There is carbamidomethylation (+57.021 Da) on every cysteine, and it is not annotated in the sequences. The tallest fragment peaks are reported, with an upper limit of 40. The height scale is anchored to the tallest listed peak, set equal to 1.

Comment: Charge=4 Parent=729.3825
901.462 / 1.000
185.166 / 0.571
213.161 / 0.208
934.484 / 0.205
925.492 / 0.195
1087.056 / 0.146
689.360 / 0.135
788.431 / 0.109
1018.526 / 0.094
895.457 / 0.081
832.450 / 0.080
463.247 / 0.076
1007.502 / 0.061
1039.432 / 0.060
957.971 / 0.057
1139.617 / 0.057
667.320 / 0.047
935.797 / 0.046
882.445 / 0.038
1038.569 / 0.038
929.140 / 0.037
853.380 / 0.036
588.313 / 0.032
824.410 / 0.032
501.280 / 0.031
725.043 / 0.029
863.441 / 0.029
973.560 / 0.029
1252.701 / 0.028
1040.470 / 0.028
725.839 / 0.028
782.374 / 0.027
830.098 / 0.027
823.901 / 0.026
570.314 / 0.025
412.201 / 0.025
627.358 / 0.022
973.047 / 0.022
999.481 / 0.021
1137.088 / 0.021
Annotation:
- y4, 501.280
- y5 +S, 588.313
- y6 +T, 689.360
- y7 +V, 788.431
- y8 +H, 925.492
- y8(2+), 463.247
- y9 +L, 1038.569
- y10 +T, 1139.617
- y10(2+), 570.314
- y11 +I, 1252.701
- y14(2+) +PWQ, 832.450
- y17(2+) +GEW, 1018.526
- y18(2+) +H, 1087.056
- y18(3+), 725.043
- y22(3+), 863.441
- y23(3+) +G, 882.445
- y24(3+) +G, 901.462
- y25(3+) +V, 934.484
- b2 +IV, 213.161
- a2, 185.166
- int PWQ, 412.201
Assignment: IVGGTQSVHGEWPWQITLHVTSPTQR, probability 99%
Precursor mass error: +4.2 ppm; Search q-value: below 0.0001; Order not fixed by the main ion series: T5-V8, G10-W12, P13-Q15, P23-R26

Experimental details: Peptides were generated by digestion with trypsin. Measured on Orbitrap Fusion Lumos (HCD).